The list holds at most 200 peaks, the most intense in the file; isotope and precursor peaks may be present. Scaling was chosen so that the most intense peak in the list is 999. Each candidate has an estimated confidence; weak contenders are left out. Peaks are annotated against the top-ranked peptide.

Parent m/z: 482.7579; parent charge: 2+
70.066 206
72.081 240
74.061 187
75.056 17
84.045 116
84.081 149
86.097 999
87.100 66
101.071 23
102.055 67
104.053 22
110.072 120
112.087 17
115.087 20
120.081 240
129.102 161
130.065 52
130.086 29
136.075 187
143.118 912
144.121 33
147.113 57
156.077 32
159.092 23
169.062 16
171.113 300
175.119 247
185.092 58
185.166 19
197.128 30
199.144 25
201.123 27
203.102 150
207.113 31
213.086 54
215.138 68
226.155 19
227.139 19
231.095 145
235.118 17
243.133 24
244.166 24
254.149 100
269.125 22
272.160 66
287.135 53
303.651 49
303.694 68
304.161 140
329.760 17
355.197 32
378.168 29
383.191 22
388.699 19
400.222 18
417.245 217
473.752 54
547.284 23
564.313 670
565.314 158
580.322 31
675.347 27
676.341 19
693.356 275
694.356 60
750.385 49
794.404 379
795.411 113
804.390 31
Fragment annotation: 175.119 (y1) | 304.161 (y2) | 417.245 (y3) | 564.313 (y4) | 693.356 (y5) | 794.404 (y6) | 171.113 (b2) | 272.160 (b3) | 287.135 (y2-NH3) | 400.222 (y3-NH3) | 547.284 (y4-NH3) | 675.347 (y5-H2O) | 388.699 (y6-H2O^2) | 254.149 (b3-H2O) | 383.191 (b4-H2O) | 143.118 (a2) | 244.166 (a3) | 473.752 (parent-H2O^2) | 197.128 (internal-LT-H2O) | 203.102 (internal-TE-CO) | 213.086 (internal-TE-H2O) | 215.138 (internal-LT) | 231.095 (internal-TE) | 243.133 (internal-LE) | 378.168 (internal-TEF) | 74.061 (T immonium) | 84.045 (E-H2O immonium) | 86.097 (L/I immonium) | 102.055 (E immonium) | 112.087 (R-NH3 immonium) | 120.081 (F immonium) | 87.100 (L/I immonium 13C) | 144.121 (a2 13C) | 565.314 (y4 13C) | 694.356 (y5 13C) | 795.411 (y6 13C)
Sequence: GLTEFLER, very strong
Modified residues: none
Formula: C43H69N11O14
Calculated monoisotopic mass: 963.5025 Da
Mass error: -1.3 ppm
Matched intensity: 76%

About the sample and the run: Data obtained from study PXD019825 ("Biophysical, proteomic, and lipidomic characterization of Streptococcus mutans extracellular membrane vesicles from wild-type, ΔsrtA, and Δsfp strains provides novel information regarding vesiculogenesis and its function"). The sample analysed here came from Streptococcus mutans serotype C. Recorded for this sample: material: cytoplasmic membrane; medium: Terleckyj defined medium; genotype: wild type. The sample was digested using trypsin. The mass spectrometer used for acquisition was Q Exactive HF.